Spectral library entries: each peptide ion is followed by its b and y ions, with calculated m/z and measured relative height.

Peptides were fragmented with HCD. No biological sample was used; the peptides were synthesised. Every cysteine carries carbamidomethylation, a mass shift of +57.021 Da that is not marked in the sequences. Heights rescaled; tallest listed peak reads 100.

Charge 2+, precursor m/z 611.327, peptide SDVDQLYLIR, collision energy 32
[175.119,46] [y1+]
[203.066,64] [b2+]
[288.203,27] [y2+]
[302.135,20] [b3+]
[401.287,45] [y3+]
[417.162,15] [b4+]
[545.220,6] [b5+]
[564.350,100] [y4+]
[658.304,4] [b6+]
[677.434,68] [y5+]
[805.493,55] [y6+]
[821.368,1] [b7+]
[920.520,98] [y7+]
[1019.588,22] [y8+]
[1134.615,2] [y9+]

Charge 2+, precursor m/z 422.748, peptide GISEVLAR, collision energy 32
[171.113,15] [b2+]
[175.119,14] [y1+]
[246.156,10] [y2+]
[258.145,3] [b3+]
[359.240,16] [y3+]
[458.309,35] [y4+]
[587.351,14] [y5+]
[674.383,100] [y6+]

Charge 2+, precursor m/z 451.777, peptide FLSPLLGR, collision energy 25
[232.140,3] [y2+]
[261.160,34] [b2+]
[278.184,18] [y5++]
[321.700,18] [y6++]
[345.224,6] [y3+]
[348.192,12] [b3+]
[458.309,6] [y4+]
[555.361,46] [y5+]
[642.393,100] [y6+]
[755.477,8] [y7+]

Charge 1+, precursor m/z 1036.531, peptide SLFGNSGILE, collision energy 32
[201.123,88] [b2+]
[261.145,100] [y2+]
[348.192,45] [b3+]
[405.213,45] [b4+]
[518.282,18] [y5+]
[519.256,67] [b5+]
[606.288,73] [b6+]
[663.310,88] [b7+]
[689.346,45] [y7+]
[776.394,62] [b8+]
[836.415,32] [y8+]
[889.478,15] [b9+]